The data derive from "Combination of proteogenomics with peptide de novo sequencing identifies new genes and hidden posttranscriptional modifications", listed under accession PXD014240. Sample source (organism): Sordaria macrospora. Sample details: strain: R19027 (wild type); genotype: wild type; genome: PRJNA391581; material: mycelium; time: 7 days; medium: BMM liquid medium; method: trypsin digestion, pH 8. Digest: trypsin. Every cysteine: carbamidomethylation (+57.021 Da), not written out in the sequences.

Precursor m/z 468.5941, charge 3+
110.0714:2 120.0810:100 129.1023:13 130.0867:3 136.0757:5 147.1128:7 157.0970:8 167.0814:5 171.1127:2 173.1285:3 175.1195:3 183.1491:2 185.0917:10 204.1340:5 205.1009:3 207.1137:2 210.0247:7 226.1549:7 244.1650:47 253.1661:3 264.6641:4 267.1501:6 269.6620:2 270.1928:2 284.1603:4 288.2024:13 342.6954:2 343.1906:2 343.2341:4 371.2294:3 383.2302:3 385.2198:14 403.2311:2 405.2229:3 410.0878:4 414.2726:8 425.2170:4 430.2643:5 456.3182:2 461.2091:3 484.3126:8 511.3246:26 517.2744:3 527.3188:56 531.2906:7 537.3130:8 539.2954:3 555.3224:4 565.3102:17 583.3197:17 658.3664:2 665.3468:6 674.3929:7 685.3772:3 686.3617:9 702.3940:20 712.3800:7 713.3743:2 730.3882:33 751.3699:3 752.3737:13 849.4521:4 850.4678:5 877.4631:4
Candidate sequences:
- LRDPTFFPSVPK [99%]
PTMs: none; Chemical formula: C67H102N16O17; Error: -0.3 ppm; Matched intensity: 67%; Source protein: Uncharacterized protein (SMACR_03591, A0A8S9A556); Location: 178-189; Taxon: Sordaria macrospora; Neutral mass: 1402.760 Da
Peak labels:
- 120.0810: F immonium
- 527.3188: y5
- 244.1650: y2
- 730.3882: b6
- 702.3940: a6
- 565.3102: b5-H2O
- 583.3197: b5
- 385.2198: b3
- 129.1023: y1-H2O
- 185.0917: internal-PS
- 157.0970: internal-PS-CO
- 712.3800: b6-H2O
- 674.3929: y6
- 226.1549: y2-H2O
- 147.1128: y1
- 167.0814: internal-PS-H2O
- 430.2643: y4
- 343.2341: y3
- 284.1603: internal-PSV
- 877.4631: b7
- 555.3224: a5
- 130.0867: y1-NH3
- 253.1661: b2-NH3
- 270.1928: b2